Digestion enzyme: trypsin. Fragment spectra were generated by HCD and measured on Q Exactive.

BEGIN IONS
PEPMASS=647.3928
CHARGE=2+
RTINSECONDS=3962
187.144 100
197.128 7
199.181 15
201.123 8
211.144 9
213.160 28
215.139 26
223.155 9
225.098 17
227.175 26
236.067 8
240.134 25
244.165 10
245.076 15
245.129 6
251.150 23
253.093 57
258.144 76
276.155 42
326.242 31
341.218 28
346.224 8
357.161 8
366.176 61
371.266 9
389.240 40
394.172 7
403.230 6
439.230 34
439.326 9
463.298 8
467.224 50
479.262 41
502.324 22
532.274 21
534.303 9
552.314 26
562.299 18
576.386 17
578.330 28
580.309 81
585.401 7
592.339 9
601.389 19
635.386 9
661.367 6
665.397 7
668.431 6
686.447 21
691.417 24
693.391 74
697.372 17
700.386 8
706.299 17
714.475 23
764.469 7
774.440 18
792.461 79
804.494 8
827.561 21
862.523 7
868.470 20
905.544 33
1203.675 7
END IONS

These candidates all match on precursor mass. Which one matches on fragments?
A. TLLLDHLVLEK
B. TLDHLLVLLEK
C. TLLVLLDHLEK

(B)
Matched b and y ion counts: 6 for A, 12 for B and 4 for C.

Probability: 99%
Fragment annotation: 276.16 -> y2 | 389.24 -> y3 | 502.32 -> y4 | 601.39 -> y5 | 714.48 -> y6 | 827.56 -> y7 | 215.14 -> b2 | 467.22 -> b4 | 580.31 -> b5 | 693.39 -> b6 | 792.46 -> b7 | 905.54 -> b8 | 258.14 -> y2-H2O | 197.13 -> b2-H2O | 562.30 -> b5-H2O | 187.14 -> a2 | 439.23 -> a4 | 552.31 -> a5 | 665.40 -> a6 | 764.47 -> a7 | 199.18 -> internal LL-CO | 213.16 -> internal LV | 223.16 -> internal HL-CO | 225.10 -> internal DH-CO | 227.18 -> internal LL | 251.15 -> internal HL | 253.09 -> internal DH | 326.24 -> internal LLV | 366.18 -> internal LDH | 439.33 -> internal LLVL | 479.26 -> internal LDHL